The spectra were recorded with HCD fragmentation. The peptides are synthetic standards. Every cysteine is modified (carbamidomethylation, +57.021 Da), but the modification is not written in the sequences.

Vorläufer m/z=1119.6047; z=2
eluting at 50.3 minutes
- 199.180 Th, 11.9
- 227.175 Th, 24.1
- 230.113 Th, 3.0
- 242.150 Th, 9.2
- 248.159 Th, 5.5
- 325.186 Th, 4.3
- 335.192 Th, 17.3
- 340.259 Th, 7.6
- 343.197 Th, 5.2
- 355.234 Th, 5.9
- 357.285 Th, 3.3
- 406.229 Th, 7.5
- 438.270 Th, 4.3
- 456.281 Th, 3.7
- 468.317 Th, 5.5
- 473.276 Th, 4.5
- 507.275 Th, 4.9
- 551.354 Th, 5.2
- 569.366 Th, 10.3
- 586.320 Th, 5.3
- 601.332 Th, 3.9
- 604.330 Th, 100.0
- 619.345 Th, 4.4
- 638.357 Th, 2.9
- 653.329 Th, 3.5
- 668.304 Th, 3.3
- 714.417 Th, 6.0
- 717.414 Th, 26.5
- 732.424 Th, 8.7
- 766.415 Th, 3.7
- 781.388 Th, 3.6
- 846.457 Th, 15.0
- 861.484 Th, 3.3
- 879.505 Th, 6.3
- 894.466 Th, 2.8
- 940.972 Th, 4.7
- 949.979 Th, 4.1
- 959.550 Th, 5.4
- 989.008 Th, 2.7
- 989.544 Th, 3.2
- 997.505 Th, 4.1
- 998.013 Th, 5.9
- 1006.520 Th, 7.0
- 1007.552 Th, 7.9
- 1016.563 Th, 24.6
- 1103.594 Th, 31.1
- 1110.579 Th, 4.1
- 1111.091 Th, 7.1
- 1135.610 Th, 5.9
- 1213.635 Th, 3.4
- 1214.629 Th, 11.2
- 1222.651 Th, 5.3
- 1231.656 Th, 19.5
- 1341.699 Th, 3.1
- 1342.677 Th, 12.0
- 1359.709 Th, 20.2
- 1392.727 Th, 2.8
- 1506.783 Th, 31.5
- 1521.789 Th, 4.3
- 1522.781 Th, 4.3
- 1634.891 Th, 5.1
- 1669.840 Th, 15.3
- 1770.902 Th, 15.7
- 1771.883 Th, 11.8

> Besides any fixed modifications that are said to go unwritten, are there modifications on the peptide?
No.

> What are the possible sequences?
* IILQTYFQQSGLELPTASTK (99%)

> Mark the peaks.
248.159 → y2
335.192 → y3
406.229 → y4
507.275 → y5
604.330 → y6
717.414 → y7
846.457 → y8
959.550 → y9
1016.563 → y10
1103.594 → y11
1231.656 → y12
1359.709 → y13
1506.783 → y14
1669.840 → y15
1770.902 → y16
949.979 → y17 2+
1006.520 → y18 2+
227.175 → b2
340.259 → b3
468.317 → b4
569.366 → b5
732.424 → b6
879.505 → b7
1007.552 → b8
1135.610 → b9
1222.651 → b10
1521.789 → b13
1634.891 → b14
586.320 → y6-H2O
1213.635 → y12-H2O
1214.629 → y12-NH3
1341.699 → y13-H2O
1342.677 → y13-NH3
940.972 → y17-H2O 2+
997.505 → y18-H2O 2+
998.013 → y18-NH3 2+
551.354 → b5-H2O
714.417 → b6-H2O
861.484 → b7-H2O
989.544 → b8-H2O
199.180 → a2
1111.091 → precursor-NH3 2+
230.113 → QT internal
242.150 → LQ internal
325.186 → LQT-H2O internal
343.197 → LQT internal
355.234 → ILQ internal
456.281 → ILQT internal
1522.781 → b13 isotope